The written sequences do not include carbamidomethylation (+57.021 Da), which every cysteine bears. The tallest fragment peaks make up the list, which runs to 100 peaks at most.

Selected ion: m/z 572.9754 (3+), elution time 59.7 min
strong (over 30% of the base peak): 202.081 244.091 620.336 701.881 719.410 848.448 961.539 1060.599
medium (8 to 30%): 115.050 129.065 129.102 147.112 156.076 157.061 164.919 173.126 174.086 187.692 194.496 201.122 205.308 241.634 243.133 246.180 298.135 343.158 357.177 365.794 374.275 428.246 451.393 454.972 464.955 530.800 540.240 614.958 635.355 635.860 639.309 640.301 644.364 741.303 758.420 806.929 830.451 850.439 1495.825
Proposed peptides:
  NSLDQVVLEVMDKVK [high, 99%]
Molecular formula: C74H129N19O25S | Calculated monoisotopic mass: 1715.9128 Da | Matched intensity: 77% | Backbone bonds with an ion: 11 of 14 | Observed mass: 1715.904 Da
Fragment ions: 147.112 -> y1 +K; 246.180 -> y2 +V; 374.275 -> y3 +K; 620.336 -> y5 +MD; 719.410 -> y6 +V; 848.448 -> y7 +E; 961.539 -> y8 +L; 1060.599 -> y9 +V; 530.800 -> y9++; 644.364 -> y11++ +QV; 701.881 -> y12++ +D; 758.420 -> y13++ +L; 202.081 -> b2 +NS; 129.102 -> y1-H2O; 830.451 -> y7-H2O; 635.355 -> y11-H2O++; 635.860 -> y11-NH3++; 298.135 -> b3-NH3; 540.240 -> b5-H2O; 639.309 -> b6-H2O; 174.086 -> a2; 173.126 -> int(SL-CO); 201.122 -> int(SL); 243.133 -> int(LE); 244.091 -> int(DQ); 343.158 -> int(DQV); 357.177 -> int(LDQ)

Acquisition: organism=Homo sapiens. Protease for the digest: trypsin. Spectra were acquired by HCD fragmentation.